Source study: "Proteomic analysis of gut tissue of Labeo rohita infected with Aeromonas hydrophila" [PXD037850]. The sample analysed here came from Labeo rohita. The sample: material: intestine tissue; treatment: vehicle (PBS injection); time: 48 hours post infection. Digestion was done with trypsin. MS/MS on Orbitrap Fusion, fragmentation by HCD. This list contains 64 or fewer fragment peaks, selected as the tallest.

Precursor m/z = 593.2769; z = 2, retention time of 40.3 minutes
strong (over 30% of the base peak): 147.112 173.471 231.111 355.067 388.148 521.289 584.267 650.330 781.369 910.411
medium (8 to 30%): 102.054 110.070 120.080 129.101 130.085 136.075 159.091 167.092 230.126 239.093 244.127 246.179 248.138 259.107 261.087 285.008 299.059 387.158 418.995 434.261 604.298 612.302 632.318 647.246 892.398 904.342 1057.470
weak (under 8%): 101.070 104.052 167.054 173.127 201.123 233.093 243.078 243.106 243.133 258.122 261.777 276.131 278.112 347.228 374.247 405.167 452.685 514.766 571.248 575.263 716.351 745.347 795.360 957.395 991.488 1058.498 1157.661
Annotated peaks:
y1 +K: 147.112
y2 +V: 246.179
y3 +T: 347.228
y4 +S: 434.261
y5 +S: 521.289
y6 +E: 650.330
y7 +M: 781.369
y8 +E: 910.411
y9 +F: 1057.470
b2 +QF: 276.131
y1-H2O: 129.101
y1-NH3: 130.085
y6-H2O: 632.318
y8-H2O: 892.398
b2-H2O: 258.122
b2-NH3: 259.107
b3-H2O: 387.158
b3-NH3: 388.148
b5-H2O: 647.246
a1: 101.070
a2: 248.138
p-H2O++: 584.267
internal TV-CO: 173.127
internal TV: 201.123
internal EM-CO: 233.093
internal EM-H2O: 243.078
internal EM: 261.087
immonium E: 102.054
immonium M: 104.052
immonium F: 120.080
Rank 1: QFEMESSTVK (very high, 99%)
Modifications: none | Molecular formula: C50H80N12O19S | Calculated mass: 1184.5383 Da | Intensity explained: 53% | Bonds covered: 9 of 9 | Measured neutral mass: 1184.539 Da | Stretches of unproven order: none